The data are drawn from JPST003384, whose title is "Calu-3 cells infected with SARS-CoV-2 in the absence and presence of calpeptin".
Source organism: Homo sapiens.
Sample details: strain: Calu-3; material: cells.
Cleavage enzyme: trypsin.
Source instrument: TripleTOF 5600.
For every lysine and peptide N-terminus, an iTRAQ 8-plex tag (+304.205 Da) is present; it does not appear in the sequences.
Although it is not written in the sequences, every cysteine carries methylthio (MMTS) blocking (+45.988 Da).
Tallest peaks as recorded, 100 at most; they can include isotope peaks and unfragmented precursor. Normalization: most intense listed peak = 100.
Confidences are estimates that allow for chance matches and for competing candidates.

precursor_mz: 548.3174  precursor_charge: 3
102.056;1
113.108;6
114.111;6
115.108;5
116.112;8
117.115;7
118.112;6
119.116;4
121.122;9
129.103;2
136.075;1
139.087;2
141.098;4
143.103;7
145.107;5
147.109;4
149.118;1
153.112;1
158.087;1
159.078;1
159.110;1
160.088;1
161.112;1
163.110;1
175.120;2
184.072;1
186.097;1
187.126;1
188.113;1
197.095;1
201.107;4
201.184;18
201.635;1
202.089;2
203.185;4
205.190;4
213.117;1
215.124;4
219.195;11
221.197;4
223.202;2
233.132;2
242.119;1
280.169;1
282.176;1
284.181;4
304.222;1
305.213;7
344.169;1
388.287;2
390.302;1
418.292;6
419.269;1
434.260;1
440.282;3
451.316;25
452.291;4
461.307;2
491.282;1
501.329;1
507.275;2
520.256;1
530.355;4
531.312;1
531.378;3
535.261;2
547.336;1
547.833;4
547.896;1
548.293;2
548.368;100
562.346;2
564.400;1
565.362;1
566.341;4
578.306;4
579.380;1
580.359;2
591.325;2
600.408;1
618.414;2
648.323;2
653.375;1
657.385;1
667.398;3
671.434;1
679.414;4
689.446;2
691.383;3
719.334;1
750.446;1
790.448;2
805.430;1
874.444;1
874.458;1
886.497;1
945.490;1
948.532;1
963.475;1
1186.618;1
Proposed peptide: LLSATGESEK, probability 0.99
Modifications: only the fixed ones | Calculated monoisotopic mass: 1641.9399 Da | Error: -5.8 ppm | Share of listed intensity explained: 28% | Backbone bonds with an ion: 7 of 9 | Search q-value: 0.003 | Protein: Tetraspanin-8 (TSPAN8, P19075) | Stretches of unproven order: T5-E7
Peak assignments: 451.316 y1; 580.359 y2; 667.398 y3; 418.292 b1; 531.378 b2; 618.414 b3; 689.446 b4; 562.346 y2-H2O; 282.176 y2-NH3 2+; 600.408 b3-H2O; 671.434 b4-H2O; 390.302 a1; 102.056 immonium E; 305.213 cleaved tag; 113.108 reporter ion; 114.111 reporter ion; 115.108 reporter ion; 116.112 reporter ion; 117.115 reporter ion; 118.112 reporter ion; 119.116 reporter ion; 121.122 reporter ion